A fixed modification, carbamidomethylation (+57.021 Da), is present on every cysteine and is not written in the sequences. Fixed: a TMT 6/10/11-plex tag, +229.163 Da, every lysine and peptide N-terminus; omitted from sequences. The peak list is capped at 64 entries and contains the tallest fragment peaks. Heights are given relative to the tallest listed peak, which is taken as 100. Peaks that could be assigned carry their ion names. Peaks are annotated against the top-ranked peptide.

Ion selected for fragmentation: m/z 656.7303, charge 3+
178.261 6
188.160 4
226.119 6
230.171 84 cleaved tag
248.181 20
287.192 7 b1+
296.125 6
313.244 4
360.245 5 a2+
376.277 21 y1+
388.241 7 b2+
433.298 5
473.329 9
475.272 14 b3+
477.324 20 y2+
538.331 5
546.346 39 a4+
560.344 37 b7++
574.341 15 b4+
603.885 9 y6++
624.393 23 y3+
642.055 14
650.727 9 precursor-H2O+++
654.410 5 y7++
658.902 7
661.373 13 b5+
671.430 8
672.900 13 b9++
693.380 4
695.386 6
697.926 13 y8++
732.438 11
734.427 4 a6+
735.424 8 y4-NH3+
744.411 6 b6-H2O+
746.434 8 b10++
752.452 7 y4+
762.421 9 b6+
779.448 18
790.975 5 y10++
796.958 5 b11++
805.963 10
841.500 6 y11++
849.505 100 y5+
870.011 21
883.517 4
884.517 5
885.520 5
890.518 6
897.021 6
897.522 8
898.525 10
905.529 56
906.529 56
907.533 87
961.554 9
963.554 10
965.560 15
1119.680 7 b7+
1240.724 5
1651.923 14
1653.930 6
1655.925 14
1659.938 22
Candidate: GTSVSTKPQFTK (prob. 99%)
Mods: only the fixed ones | Formula: C80[13C]12H153N18[15N]3O25 | Theoretical neutral mass: 1967.1660 Da | Precursor mass error: +1.6 ppm | Share of listed intensity explained: 50% | Backbone bonds with an ion: 11 of 11 | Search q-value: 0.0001 | Precursor neutral mass: 1967.169 Da

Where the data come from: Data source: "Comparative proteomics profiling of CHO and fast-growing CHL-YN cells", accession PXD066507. The specimen is from Cricetulus griseus. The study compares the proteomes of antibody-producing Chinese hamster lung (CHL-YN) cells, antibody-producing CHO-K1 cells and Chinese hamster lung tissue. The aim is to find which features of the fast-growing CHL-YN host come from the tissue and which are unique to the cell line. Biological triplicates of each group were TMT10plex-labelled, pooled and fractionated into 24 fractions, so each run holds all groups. The sample: tmt channels: CHO-K1-IgG cells, CHL-YN-IgG cells, lung tissue (triplicates); fraction: 24. The protease here was trypsin. Spectra were acquired by HCD fragmentation; the instrument was Orbitrap Fusion Lumos.